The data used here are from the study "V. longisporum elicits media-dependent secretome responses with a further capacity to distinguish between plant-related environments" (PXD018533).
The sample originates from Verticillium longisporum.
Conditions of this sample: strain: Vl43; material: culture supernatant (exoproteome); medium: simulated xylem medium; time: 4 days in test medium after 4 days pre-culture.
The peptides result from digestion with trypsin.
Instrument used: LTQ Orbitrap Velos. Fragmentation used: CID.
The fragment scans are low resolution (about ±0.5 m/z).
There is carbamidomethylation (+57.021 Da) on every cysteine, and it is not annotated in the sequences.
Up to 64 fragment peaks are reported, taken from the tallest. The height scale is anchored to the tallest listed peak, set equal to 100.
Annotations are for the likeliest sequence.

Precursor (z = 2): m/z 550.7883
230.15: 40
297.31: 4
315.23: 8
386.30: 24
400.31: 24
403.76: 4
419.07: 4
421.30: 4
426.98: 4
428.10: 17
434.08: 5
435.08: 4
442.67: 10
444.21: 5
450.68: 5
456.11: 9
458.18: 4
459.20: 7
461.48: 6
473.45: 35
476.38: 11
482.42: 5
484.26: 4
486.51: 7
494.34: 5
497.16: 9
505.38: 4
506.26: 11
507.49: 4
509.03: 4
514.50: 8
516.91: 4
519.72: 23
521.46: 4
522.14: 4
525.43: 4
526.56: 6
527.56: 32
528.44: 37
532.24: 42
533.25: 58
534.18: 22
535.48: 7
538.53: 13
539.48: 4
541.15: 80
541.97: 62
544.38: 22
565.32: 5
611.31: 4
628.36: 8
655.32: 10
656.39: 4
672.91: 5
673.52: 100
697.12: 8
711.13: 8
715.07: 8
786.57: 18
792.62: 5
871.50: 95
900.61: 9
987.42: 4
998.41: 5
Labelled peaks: y(2) +PN at 230.15, y(3) +R at 386.30, y(4) +S at 473.45, y(5) +A at 544.38, y(6) +E at 673.52, y(7) +I at 786.57, y(8) +N at 900.61, b(3) +ISN at 315.23, b(6) +IEA at 628.36, b(8) +SR at 871.50, y(6)-H2O at 655.32, b(3)-H2O at 297.31, b(6)-NH3 at 611.31, a(4) at 400.31
Proposed peptide: ISNIEASRPN (confident, 99%)
Mods: none; Molecular formula: C45H77N15O17; Calculated monoisotopic mass: 1099.5622 Da; Share of listed intensity explained: 39%; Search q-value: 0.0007; Observed mass: 1099.562 Da; Termini: one end was not made by the enzyme